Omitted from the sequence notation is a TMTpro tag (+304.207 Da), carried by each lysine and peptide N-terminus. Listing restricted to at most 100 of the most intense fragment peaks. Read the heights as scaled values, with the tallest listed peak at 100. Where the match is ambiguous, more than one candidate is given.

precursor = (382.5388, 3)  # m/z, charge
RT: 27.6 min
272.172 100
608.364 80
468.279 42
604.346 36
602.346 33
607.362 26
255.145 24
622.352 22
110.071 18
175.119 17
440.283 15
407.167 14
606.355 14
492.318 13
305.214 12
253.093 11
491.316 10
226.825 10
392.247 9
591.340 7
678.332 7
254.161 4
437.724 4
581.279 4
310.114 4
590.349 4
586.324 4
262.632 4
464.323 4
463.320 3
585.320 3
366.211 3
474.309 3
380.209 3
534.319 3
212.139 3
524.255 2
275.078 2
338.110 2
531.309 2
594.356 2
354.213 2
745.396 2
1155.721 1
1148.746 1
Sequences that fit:
* YPGHDPR (0.99)
Monoisotopic mass: 1144.5950 Da; Share of listed intensity explained: 58%; Neutral mass: 1144.595 Da; Order not fixed by the main ion series: none
Peak labels:
m/z 110.071: immonium H
m/z 175.119: y1
m/z 253.093: internal HD
m/z 254.161: y2-H2O
m/z 255.145: y2-NH3
m/z 262.632: y4^2
m/z 272.172: y2
m/z 305.214: whole tag
m/z 310.114: internal GHD
m/z 380.209: b4^2
m/z 407.167: internal PGHD
m/z 437.724: b5^2
m/z 440.283: a1
m/z 468.279: b1
m/z 524.255: y4
m/z 581.279: y5
m/z 594.356: a3
m/z 604.346: b3-H2O
m/z 622.352: b3
m/z 678.332: y6

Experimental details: Cleavage enzyme: trypsin. Mass spectrometer used: Orbitrap Fusion Lumos.